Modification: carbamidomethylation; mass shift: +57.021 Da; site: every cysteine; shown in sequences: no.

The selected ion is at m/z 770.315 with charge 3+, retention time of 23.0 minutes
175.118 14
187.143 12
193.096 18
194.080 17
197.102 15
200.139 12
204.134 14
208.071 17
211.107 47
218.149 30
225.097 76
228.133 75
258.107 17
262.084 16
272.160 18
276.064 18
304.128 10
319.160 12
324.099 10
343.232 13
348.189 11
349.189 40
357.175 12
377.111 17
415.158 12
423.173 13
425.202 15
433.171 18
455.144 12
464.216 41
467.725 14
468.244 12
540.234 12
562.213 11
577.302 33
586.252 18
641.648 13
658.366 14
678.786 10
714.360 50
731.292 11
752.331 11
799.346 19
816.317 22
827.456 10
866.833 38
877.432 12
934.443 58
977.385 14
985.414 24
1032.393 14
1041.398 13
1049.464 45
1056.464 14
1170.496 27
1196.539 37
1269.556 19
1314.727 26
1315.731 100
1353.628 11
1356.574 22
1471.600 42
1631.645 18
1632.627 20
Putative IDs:
#1 VQEGYTCDCFDGYHLDMAK (0.99)
Modified residues: only the fixed ones; Matched intensity: 51%; Cleavages seen: 14 of 18; Neutral mass: 2307.923 Da
What each peak is:
- 218.15: y2 +AK
- 349.19: y3 +M
- 464.22: y4 +D
- 577.30: y5 +L
- 714.36: y6 +H
- 877.43: y7 +Y
- 934.44: y8 +G
- 467.73: y8 2+
- 1049.46: y9 +D
- 1196.54: y10 +F
- 1356.57: y11 +C
- 678.79: y11 2+
- 1471.60: y12 +D
- 1631.65: y13 +C
- 816.32: y13 2+
- 1041.40: y17 2+
- 228.13: b2 +VQ
- 357.18: b3 +E
- 866.83: b14 2+
- 1032.39: y17-H2O 2+
- 211.11: b2-NH3
- 200.14: a2
- 258.11: int. QE
- 262.08: int. TC
- 276.06: int. CD
- 377.11: int. TCD

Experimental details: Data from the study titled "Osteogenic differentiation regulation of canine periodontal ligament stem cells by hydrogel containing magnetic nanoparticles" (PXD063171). The sample analysed here came from Canis lupus lupus. The sample: material: periodontal ligament stem cells. The proteins were cleaved with trypsin. Source instrument: Q Exactive.